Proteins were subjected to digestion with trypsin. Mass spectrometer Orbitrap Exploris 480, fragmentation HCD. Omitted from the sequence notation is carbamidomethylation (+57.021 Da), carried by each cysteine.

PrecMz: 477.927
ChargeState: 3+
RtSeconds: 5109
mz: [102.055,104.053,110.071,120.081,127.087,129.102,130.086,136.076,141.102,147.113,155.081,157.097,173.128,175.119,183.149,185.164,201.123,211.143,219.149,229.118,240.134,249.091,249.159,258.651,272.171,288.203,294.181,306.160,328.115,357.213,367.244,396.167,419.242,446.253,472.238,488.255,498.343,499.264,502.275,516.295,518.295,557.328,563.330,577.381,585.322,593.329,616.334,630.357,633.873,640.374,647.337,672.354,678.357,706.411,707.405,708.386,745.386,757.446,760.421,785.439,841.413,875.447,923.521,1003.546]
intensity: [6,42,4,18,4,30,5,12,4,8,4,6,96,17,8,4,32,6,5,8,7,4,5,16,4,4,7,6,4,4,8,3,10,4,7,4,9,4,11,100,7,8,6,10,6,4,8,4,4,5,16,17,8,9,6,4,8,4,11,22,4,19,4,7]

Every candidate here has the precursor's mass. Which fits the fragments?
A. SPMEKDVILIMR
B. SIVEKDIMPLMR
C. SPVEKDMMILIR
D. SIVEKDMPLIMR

It's B: SIVEKDIMPLMR.

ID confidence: 99%
Assignments: 102.055 imm E, 104.053 imm M, 173.128 a2, 175.119 y1, 183.149 int PL-CO, 201.123 b2, 211.143 int PL, 229.118 int VE, 258.651 y4^2, 306.160 y2, 357.213 int VEK, 419.242 y3, 472.238 int VEKD, 488.255 int KDIM, 499.264 y4-NH3, 502.275 y8^2, 516.295 y4, 557.328 b5, 616.334 y10^2, 647.337 y5, 672.354 b6, 757.446 a7, 760.421 y6, 785.439 b7, 875.447 y7, 1003.546 y8